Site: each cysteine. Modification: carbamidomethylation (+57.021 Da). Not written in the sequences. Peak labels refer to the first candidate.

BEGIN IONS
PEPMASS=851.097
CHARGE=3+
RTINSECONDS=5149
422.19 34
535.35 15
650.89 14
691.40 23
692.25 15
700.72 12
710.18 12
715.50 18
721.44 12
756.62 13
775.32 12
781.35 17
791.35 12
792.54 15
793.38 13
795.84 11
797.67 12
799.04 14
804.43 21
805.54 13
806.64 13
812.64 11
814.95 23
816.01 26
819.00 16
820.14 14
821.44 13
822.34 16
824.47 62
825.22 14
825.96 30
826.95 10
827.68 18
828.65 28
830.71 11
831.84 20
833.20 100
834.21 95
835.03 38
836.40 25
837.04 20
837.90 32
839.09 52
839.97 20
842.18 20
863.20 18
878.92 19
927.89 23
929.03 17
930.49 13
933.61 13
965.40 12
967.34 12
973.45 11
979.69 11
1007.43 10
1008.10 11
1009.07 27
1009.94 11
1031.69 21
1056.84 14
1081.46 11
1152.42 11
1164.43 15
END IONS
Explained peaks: y(3) 422.19; y(4) 535.35; b(13)²⁺ 650.89; y(6) 792.54; y(15)²⁺ 797.67; b(17)²⁺ 837.04; y(16)-H2O²⁺ 839.09; b(20)²⁺ 1009.07; y(9) 1081.46; y(10) 1152.42
Peptide: QMVQEGALTALASVADSSQELFQK (90%)
PTMs: none | Elemental formula: C109H179N29O39S | Intensity explained: 16% | Precursor neutral mass: 2550.269 Da | Order not shown by the fragments: Q1-T9, A10-S13, D16-S17, Q19-E20, F22-K24

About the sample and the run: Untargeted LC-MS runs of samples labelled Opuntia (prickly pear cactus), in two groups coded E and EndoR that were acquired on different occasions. The enzyme used for digestion was trypsin. The spectra were recorded with CID fragmentation. Expect fragment mass errors of up to 0.5 m/z.